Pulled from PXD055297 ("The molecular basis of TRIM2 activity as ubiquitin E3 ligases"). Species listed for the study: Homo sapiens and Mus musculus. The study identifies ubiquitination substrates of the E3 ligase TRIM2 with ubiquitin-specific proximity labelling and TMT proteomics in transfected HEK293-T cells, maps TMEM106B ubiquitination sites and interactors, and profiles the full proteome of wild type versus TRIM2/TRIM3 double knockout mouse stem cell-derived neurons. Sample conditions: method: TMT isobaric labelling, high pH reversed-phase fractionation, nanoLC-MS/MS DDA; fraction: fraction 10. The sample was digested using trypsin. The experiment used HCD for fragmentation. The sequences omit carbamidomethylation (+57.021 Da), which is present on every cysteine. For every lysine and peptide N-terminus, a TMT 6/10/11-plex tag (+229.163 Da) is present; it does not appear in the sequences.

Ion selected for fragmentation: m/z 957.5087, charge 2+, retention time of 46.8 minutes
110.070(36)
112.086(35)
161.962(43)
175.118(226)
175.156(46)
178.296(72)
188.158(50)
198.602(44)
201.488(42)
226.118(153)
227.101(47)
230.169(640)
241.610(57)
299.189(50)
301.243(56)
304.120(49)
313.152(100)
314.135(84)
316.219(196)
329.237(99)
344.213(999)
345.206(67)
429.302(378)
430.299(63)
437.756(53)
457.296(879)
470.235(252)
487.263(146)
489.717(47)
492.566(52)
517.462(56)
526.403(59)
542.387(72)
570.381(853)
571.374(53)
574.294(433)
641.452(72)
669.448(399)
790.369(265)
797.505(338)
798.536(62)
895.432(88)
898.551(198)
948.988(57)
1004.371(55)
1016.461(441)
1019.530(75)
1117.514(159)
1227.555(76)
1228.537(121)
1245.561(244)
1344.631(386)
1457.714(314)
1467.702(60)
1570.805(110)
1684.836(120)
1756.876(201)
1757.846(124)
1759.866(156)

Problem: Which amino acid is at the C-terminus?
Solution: Arginine (R).

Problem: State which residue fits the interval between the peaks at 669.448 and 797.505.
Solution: Subtraction gives 128.057, which matches the residue mass of glutamine (Q) (128.059).

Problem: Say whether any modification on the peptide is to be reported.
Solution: No reportable modification.

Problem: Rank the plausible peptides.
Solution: NILVQTPESESPQSR
ID confidence: confident, 99%
Competing matches: -

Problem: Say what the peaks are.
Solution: 175.12 y1, 487.26 y4, 574.29 y5, 790.37 y7, 1016.46 y9, 1117.51 y10, 1245.56 y11, 1344.63 y12, 1457.71 y13, 1570.81 y14, 344.21 b1, 457.30 b2, 570.38 b3, 669.45 b4, 797.51 b5, 898.55 b6, 470.24 y4-NH3, 1227.56 y11-H2O, 1228.54 y11-NH3, 316.22 a1, 429.30 a2, 542.39 a3, 641.45 a4, 948.99 parent-NH3^2, 226.12 internal-PQ, 227.10 internal-PE, 313.15 internal-SPQ, 314.14 internal-PES, 112.09 immonium R-NH3, 230.17 intact tag